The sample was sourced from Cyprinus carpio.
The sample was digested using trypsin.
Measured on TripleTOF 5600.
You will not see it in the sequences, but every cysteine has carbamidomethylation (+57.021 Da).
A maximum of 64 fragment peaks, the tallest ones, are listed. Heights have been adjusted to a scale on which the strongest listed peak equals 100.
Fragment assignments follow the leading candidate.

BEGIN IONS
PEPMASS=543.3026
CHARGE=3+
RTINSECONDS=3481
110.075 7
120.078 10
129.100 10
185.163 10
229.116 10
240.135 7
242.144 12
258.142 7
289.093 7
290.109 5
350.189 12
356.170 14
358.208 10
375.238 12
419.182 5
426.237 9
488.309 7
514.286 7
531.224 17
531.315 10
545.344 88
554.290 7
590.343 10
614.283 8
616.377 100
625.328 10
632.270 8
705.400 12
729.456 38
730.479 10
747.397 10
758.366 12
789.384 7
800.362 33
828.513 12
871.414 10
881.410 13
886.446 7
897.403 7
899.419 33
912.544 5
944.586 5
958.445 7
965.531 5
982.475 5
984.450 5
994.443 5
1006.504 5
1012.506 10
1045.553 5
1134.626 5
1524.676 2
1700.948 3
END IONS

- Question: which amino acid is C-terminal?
  Arginine, written R.

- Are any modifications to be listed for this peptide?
  Negative.

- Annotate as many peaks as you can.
  b_2-H2O = 240.135, b_2 = 258.142, a_3 = 358.208, y_3 = 375.238, y_5 = 545.344, y_6 = 616.377, b_5 = 632.270, y_7 = 729.456, b_7 = 800.362, b_8-H2O = 881.410, b_8 = 899.419, b_9 = 1012.506

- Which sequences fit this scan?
  EKQMDPAVIAGIISR
Est. probability: 0.99